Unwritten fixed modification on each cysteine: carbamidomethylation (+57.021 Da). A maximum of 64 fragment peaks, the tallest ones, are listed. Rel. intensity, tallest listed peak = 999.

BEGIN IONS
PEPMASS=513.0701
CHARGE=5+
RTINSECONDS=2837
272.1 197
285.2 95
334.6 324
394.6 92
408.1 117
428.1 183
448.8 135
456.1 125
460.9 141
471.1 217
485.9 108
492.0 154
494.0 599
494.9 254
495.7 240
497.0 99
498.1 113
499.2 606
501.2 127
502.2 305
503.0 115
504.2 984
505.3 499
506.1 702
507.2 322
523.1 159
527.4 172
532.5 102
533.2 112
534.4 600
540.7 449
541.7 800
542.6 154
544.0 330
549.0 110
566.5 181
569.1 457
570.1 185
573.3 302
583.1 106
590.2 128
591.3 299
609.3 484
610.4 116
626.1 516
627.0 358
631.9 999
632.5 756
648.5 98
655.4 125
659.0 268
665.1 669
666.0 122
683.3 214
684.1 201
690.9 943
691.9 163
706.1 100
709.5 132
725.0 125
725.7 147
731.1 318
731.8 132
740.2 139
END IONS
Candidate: DRPSLVGEHLIYVSTHQNSGVPR
Chance of being right: 0.99
Modified residues: none | Formula: C111H177N35O35 | Monoisotopic mass: 2560.3146 Da | Error: -0.2 ppm | Explained intensity: 13% | Cleavages seen: 5 of 22 | Order not shown by the fragments: D1-S4, G7-I11, V13-R23
Ion assignments:
272.1	b2 or y2
285.2	b5++
334.6	b6++
456.1	b4
591.3	y11++
609.3	b11++
690.9	b12++

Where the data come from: Proteolysis: trypsin. Fragmentation was carried out by CID. Low-resolution MS/MS; allow 0.5 m/z on fragment masses.